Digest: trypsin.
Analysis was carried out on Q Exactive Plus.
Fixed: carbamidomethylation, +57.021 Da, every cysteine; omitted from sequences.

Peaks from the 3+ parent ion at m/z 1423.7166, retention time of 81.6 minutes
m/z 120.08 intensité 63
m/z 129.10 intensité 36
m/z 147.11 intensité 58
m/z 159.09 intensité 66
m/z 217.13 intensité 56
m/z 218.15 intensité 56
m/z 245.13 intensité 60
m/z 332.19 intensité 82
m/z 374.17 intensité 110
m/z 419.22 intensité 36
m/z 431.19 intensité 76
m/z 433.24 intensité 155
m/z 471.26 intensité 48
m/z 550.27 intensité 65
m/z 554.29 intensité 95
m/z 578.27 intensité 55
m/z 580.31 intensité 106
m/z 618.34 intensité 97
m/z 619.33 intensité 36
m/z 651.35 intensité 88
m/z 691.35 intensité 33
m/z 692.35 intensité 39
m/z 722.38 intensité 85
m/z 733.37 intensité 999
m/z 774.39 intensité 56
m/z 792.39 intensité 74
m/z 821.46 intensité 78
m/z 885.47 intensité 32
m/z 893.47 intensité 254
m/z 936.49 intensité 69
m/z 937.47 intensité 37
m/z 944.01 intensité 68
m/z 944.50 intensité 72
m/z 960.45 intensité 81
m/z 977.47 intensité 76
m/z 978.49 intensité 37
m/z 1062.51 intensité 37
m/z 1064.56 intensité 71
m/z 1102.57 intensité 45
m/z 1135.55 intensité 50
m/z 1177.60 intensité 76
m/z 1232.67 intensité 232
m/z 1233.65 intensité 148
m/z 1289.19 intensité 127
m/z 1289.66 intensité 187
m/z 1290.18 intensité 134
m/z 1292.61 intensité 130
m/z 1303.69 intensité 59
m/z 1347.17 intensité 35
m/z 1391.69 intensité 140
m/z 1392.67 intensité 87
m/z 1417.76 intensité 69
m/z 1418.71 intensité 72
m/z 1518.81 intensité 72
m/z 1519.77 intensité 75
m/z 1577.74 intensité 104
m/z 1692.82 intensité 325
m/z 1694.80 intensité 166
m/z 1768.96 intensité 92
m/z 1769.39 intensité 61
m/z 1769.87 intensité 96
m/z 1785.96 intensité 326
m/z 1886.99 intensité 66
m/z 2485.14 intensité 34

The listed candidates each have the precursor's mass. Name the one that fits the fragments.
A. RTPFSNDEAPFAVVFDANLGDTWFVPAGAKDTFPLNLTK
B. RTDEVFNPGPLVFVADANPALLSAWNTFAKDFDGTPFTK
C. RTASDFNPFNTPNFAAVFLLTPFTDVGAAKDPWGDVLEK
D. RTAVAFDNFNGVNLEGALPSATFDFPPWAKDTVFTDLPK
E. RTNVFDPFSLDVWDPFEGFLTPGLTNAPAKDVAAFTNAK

Choose E, RTNVFDPFSLDVWDPFEGFLTPGLTNAPAKDVAAFTNAK. Matches among the b and y ions: 1 for A, 1 for B, 1 for C, 2 for D and 29 for E.

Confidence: very high, 99%
Labelled peaks: imm. F 120.08; y1-H2O+ 129.10; y1+ 147.11; imm. W 159.09; internal-PF-CO 217.13; y2+ 218.15; internal-PF 245.13; y3+ 332.19; internal-PFEG 431.19; y4+ 433.24; b4+ 471.26; internal-PGLTNA 554.29; y5+ 580.31; b5+ 618.34; y6+ 651.35; y7+ 722.38; b6+ 733.37; y8+ 821.46; y18++ 893.47; y9+ 936.49; y19++ 944.01; b8-NH3+ 960.45; b8+ 977.47; y10+ 1064.56; y22++ 1102.57; b10+ 1177.60; y12+ 1232.67; y25++ 1289.19; b11+ 1292.61; y13+ 1303.69; b12+ 1391.69; y14+ 1417.76; y15+ 1518.81; b13+ 1577.74; b14+ 1692.82; y18-NH3+ 1768.96; y18+ 1785.96; y19+ 1886.99